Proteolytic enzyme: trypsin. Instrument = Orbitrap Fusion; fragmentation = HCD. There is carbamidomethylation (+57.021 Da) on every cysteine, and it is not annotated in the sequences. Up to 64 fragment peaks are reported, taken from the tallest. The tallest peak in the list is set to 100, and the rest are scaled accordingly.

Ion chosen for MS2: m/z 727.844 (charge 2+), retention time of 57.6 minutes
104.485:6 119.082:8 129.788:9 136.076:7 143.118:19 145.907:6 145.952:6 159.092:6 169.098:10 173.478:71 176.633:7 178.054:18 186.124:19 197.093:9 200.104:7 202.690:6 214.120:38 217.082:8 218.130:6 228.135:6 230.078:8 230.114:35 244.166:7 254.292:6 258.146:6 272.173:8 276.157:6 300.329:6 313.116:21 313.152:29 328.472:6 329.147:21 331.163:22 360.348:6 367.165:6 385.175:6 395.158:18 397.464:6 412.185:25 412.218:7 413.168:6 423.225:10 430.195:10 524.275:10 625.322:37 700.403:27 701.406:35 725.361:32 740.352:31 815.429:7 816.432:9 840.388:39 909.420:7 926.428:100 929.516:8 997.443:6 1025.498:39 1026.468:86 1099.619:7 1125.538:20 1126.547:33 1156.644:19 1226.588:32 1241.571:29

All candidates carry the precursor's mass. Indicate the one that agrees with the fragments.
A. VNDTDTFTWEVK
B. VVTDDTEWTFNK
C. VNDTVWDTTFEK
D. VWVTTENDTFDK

C: VNDTVWDTTFEK.

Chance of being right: 0.99
Interpreted peaks: 159.092 -> Imm-W, 186.124 -> a(2), 197.093 -> b(2)-NH3, 214.120 -> b(2), 258.146 -> y(2)-H2O, 276.157 -> y(2), 329.147 -> b(3), 412.185 -> b(4)-H2O, 413.168 -> b(4)-NH3, 423.225 -> y(3), 430.195 -> b(4), 524.275 -> y(4), 625.322 -> y(5), 740.352 -> y(6), 926.428 -> y(7), 1025.498 -> y(8), 1126.547 -> y(9), 1241.571 -> y(10)